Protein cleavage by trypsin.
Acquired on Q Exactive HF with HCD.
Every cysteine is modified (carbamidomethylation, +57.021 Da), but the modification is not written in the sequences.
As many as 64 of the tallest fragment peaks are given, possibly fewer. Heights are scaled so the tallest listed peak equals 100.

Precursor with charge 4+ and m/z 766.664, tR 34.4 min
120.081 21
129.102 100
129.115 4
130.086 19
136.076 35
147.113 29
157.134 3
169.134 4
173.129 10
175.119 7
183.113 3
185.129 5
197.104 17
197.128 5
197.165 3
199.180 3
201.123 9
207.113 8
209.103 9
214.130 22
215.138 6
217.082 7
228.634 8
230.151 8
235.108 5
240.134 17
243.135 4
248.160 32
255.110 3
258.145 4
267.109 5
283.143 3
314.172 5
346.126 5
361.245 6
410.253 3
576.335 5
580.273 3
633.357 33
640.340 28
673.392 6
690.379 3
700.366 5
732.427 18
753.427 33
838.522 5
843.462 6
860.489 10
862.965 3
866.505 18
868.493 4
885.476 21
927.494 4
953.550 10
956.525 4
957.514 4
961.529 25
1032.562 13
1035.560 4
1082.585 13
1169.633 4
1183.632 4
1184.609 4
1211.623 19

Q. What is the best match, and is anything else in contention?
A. GRPVTELLSEEKLAEIEHATQVGGGTLTK (99%)

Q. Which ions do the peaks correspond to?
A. y1 147.113, y2 248.160, y3 361.245, y6 576.335, y7 633.357, y8 732.427, y9 860.489, y10 961.529, y11 1032.562, y12 1169.633, y17^2+ 862.965, y25^3+ 885.476, b2 214.130, b4 410.253, b6 640.340, b7 753.427, b8 866.505, b9 953.550, b10 1082.585, b11 1211.623, y1-H2O 129.102, y1-NH3 130.086, y2-H2O 230.151, y9-NH3 843.462, b2-NH3 197.104, a11 1183.632, internal-LA-CO 157.134, internal-PV-CO 169.134, internal-VT-CO 173.129, internal-VT-H2O 183.113, internal-LA 185.129, internal-PV 197.128, internal-VT 201.123, internal-HA 209.103, internal-TL 215.138, internal-SE 217.082, internal-EK-H2O 240.134, internal-EL 243.135, internal-EK 258.145, internal-EH 267.109, internal-LAE 314.172, internal-SEE 346.126, Imm-R 129.115

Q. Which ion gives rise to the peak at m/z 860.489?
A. Ion y9 is the peak at m/z 860.489: the last 9 residues (QVGGGTLTK), charge 1+.

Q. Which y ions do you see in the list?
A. y1, y2, y3, y6, y7, y8, y9, y10, y11, y12, y17 and y25.

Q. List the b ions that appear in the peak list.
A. b2, b4, b6, b7, b8, b9, b10 and b11.